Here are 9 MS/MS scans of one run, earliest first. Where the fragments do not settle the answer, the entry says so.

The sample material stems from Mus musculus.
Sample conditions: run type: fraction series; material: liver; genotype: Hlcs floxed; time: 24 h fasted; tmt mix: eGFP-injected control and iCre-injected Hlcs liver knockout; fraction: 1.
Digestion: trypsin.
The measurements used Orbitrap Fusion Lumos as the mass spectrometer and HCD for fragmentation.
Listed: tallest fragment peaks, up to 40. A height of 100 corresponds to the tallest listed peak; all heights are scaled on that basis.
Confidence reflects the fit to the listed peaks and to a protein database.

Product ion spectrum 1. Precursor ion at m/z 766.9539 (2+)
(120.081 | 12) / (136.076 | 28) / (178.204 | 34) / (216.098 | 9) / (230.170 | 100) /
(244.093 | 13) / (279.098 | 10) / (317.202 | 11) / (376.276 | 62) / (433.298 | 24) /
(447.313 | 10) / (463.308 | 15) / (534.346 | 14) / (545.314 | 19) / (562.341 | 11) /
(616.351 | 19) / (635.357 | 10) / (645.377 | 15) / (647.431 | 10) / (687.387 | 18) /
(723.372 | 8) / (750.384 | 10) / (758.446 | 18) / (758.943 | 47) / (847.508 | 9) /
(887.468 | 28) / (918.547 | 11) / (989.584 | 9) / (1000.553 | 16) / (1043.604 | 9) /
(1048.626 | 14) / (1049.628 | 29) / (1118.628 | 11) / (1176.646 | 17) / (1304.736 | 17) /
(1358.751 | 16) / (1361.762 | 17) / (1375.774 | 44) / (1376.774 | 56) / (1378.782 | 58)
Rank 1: RTQVPEVFLSK(tmt)
Est. probability: 0.65
Assignments: y1 = 376.276; y2 = 463.308; y7 = 1048.626; y10 = 1376.774; parent-NH3²⁺ = 758.446; imm F = 120.081; cleaved tag = 230.170

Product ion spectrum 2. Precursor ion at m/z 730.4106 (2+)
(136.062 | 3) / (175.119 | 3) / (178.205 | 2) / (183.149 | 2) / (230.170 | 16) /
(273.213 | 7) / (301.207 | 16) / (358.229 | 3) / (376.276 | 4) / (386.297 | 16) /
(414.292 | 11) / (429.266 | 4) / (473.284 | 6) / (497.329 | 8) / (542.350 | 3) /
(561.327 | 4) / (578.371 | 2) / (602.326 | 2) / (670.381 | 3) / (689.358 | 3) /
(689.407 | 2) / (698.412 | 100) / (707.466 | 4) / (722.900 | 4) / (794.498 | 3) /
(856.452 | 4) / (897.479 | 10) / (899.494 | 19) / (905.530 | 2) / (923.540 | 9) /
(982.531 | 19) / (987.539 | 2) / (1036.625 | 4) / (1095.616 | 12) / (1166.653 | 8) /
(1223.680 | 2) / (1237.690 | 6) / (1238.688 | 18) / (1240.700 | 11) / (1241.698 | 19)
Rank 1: (tmt)-AIM(ox)PISELQGR
Est. probability: 0.99
Protein: Flavin-containing monooxygenase 5 (Fmo5, P97872) | Peptide ends: one end was not made by the enzyme
Assignments: y1 = 175.119; y4 = 473.284; y5 = 602.326; y6 = 689.358; y8 = 899.494; b1 = 301.207; b2 = 414.292; b3 = 561.327; b7 = 987.539; y9-CH4SO = 982.531; y10-CH4SO = 1095.616; b3-CH4SO = 497.329; b5-CH4SO = 707.466; b6-CH4SO = 794.498; b7-CH4SO = 923.540; b8-CH4SO = 1036.625; a1 = 273.213; a2 = 386.297; parent-CH4SO²⁺ = 698.412; cleaved tag = 230.170

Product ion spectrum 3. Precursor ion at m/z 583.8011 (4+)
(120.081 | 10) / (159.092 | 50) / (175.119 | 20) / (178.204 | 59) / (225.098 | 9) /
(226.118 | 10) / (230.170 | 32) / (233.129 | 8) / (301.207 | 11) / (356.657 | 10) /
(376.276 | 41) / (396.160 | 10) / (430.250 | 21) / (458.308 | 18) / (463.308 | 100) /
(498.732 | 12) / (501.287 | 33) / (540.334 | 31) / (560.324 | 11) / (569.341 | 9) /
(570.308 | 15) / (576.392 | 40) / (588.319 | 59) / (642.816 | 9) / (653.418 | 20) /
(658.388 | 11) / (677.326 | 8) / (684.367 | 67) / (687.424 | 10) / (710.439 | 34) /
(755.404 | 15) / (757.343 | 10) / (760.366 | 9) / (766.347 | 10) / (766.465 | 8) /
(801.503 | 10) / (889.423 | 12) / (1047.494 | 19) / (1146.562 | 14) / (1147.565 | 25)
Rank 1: (tmt)-AEASWDSAVHSC(cam)PQLSK(tmt) with an M+1 precursor
Est. probability: 0.99
Protein: Kinesin family member 13B (Kif13b, A0A286YCV9)
Assignments: y1 = 376.276; y2 = 463.308; y3 = 576.392; y5 = 801.503; b1 = 301.207; b2 = 430.250; b3 = 501.287; b4 = 588.319; b6 = 889.423; b8 = 1047.494; b9 = 1146.562; y4-NH3 = 687.424; b4-H2O = 570.308; a4 = 560.324; HS internal = 225.098; PQ internal = 226.118; imm W = 159.092; cleaved tag = 230.170; b9 13C = 1147.565

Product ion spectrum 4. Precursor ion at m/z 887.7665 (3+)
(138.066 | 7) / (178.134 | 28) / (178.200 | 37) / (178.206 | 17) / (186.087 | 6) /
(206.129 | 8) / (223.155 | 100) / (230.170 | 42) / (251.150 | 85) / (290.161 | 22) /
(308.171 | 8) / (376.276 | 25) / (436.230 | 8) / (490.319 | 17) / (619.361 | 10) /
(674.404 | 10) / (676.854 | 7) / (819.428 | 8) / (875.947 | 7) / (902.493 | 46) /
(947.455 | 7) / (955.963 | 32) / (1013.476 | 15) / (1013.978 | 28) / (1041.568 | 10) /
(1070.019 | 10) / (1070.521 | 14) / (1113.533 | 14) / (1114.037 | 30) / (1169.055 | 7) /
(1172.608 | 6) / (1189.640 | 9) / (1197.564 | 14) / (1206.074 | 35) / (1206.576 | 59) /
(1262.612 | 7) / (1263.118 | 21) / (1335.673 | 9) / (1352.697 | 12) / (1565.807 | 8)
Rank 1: HLGQSLDC(cam)NANVYMRPWENK(tmt)
Est. probability: 0.99
Assignments: y1 = 376.276; y2 = 490.319; y3 = 619.361; y5 = 902.493; y7 = 1189.640; y8 = 1352.697; y8²⁺ = 676.854; y10 = 1565.807; y12²⁺ = 875.947; y13²⁺ = 955.963; y14²⁺ = 1013.476; y15²⁺ = 1070.019; y16²⁺ = 1113.533; y18²⁺ = 1206.074; y19²⁺ = 1262.612; b2 = 251.150; b3 = 308.171; b4 = 436.230; y6-NH3 = 1041.568; y7-NH3 = 1172.608; y8-NH3 = 1335.673; y13-NH3²⁺ = 947.455; y17-NH3²⁺ = 1169.055; y18-NH3²⁺ = 1197.564; b3-H2O = 290.161; a2 = 223.155; GQ internal = 186.087; cleaved tag = 230.170; y14²⁺ 13C = 1013.978; y15²⁺ 13C = 1070.521; y16²⁺ 13C = 1114.037; y18²⁺ 13C = 1206.576; y19²⁺ 13C = 1263.118

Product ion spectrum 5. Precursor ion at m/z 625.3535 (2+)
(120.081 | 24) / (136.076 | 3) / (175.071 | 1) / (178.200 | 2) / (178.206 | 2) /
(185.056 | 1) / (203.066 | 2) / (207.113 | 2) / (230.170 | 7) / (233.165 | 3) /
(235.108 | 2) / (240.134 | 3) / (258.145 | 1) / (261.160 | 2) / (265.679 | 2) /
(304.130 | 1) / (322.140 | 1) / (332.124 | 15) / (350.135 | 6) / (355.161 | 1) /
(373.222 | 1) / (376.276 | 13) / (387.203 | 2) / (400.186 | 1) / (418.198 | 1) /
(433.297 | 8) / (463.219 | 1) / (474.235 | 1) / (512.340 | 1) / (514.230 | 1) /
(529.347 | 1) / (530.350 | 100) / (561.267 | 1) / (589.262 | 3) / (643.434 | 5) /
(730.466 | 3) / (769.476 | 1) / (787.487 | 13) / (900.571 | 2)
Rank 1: DSFLGSIPGK(tmt)
Est. probability: 0.99
Protein: Isoleucine--tRNA ligase, mitochondrial (Iars2, Q8BIJ6)
Assignments: y1 = 376.276; y2 = 433.297; y3 = 530.350; y4 = 643.434; y5 = 730.466; y6 = 787.487; y7 = 900.571; b2 = 203.066; b3 = 350.135; b4 = 463.219; y3-H2O = 512.340; y6-H2O = 769.476; b2-H2O = 185.056; b3-H2O = 332.124; b6-H2O = 589.262; a2 = 175.071; a3 = 322.140; SF-CO internal = 207.113; FL-CO internal = 233.165; SF internal = 235.108; LGS-H2O internal = 240.134; LGS internal = 258.145; FL internal = 261.160; imm F = 120.081; cleaved tag = 230.170

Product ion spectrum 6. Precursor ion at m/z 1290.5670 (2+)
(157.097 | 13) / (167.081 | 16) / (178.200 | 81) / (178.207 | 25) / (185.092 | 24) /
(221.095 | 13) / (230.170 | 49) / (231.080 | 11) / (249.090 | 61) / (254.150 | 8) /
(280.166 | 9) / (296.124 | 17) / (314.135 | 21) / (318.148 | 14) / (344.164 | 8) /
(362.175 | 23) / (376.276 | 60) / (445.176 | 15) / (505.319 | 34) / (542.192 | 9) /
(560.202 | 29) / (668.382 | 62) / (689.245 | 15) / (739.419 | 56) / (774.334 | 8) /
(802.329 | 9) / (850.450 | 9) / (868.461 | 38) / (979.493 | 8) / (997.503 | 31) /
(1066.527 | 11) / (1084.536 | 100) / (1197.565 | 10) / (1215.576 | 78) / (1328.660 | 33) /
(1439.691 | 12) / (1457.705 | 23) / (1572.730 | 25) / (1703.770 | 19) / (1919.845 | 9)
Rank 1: M(ox)TLSDPSEMDELMSEEAYEK(tmt)
Est. probability: 0.99
Protein: Glycine cleavage system H protein, mitochondrial (Gcsh, Q91WK5)
Assignments: y1 = 376.276; y2 = 505.319; y3 = 668.382; y4 = 739.419; y5 = 868.461; y6 = 997.503; y7 = 1084.536; y8 = 1215.576; y9 = 1328.660; y10 = 1457.705; y11 = 1572.730; y12 = 1703.770; y14 = 1919.845; b2 = 249.090; b3 = 362.175; y5-H2O = 850.450; y6-H2O = 979.493; y7-H2O = 1066.527; y8-H2O = 1197.565; y10-H2O = 1439.691; b2-CH4SO = 185.092; b2-H2O = 231.080; b3-H2O = 344.164; a2 = 221.095; PSE-H2O internal = 296.124; PSE internal = 314.135; PSEM internal = 445.176; PSEMD internal = 560.202; PSEMDE internal = 689.245; cleaved tag = 230.170

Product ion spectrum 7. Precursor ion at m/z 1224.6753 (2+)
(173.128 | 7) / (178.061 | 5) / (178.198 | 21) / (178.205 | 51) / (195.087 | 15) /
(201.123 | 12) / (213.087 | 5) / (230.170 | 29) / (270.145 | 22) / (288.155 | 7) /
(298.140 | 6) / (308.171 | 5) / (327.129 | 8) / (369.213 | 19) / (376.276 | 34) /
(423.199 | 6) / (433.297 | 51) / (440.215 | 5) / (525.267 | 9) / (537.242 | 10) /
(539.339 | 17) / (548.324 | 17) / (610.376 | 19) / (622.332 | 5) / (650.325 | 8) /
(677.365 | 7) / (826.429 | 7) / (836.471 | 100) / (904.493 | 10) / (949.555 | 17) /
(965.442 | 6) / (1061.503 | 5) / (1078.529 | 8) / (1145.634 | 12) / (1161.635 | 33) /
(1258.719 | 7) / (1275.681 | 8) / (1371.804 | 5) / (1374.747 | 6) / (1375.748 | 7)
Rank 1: GHLDNISNNLLIGAINIENGK(tmt)
Est. probability: 0.90
Protein: Aconitate hydratase, mitochondrial (Aco2, Q99KI0)
Assignments: y1 = 376.276; y2 = 433.297; b2 = 195.087; b3 = 308.171; b4 = 423.199; b5 = 537.242; b6 = 650.325; b9 = 965.442; b10 = 1078.529; b10-NH3 = 1061.503; a6 = 622.332; cleaved tag = 230.170

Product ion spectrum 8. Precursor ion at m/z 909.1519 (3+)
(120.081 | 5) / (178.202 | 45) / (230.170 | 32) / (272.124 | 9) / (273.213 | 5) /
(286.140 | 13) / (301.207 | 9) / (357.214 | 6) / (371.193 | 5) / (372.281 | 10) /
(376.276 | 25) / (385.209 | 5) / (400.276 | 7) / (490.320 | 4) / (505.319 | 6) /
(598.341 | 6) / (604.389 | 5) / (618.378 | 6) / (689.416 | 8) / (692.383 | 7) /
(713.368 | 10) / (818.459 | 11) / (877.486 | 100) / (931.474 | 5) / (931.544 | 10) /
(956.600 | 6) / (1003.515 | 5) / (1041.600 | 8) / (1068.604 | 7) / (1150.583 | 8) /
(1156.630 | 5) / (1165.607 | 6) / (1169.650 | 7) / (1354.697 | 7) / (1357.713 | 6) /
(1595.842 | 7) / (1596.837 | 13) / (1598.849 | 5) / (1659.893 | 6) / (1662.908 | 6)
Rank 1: IGDVVLSIDGISAQGMTHLEAQNK(tmt)
Est. probability: 0.90
Protein: PDZ and LIM domain protein 5 (Pdlim5, Q8CI51)
Assignments: y1 = 376.276; y2 = 490.320; y3 = 618.378; y4 = 689.416; y5 = 818.459; y6 = 931.544; y7 = 1068.604; y10 = 1357.713; b3 = 286.140; b4 = 385.209; b12 = 1169.650; a4 = 357.214; GDV internal = 272.124; GDVV internal = 371.193; cleaved tag = 230.170

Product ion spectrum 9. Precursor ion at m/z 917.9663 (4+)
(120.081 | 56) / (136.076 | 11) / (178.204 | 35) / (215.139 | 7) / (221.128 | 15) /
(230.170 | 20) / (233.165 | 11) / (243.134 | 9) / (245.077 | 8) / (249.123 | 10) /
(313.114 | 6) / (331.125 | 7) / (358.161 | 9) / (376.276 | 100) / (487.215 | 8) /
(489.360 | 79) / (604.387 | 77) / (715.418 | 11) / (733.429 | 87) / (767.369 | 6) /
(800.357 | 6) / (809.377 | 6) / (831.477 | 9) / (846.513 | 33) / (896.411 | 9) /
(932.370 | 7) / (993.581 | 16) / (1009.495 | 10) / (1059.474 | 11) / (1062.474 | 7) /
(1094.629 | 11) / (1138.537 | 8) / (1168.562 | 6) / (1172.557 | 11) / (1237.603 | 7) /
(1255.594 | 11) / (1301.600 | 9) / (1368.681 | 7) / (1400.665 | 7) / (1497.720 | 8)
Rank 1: GVDNTFADELVELSTALEHQEYITFLEDLK(tmt)
Est. probability: 0.90
Protein: Complement component 1 Q subcomponent-binding protein, mitochondrial (C1qbp, O35658)
Assignments: y1 = 376.276; y2 = 489.360; y3 = 604.387; y4 = 733.429; y5 = 846.513; y6 = 993.581; y7 = 1094.629; b5 = 487.215; b10 = 1062.474; y4-H2O = 715.418; b9-NH3 = 932.370; IT internal = 215.139; TF-CO internal = 221.128; EL internal = 243.134; DE internal = 245.077; TF internal = 249.123; DNT-H2O internal = 313.114; DNT internal = 331.125; DEL internal = 358.161; imm F = 120.081; imm Y = 136.076; cleaved tag = 230.170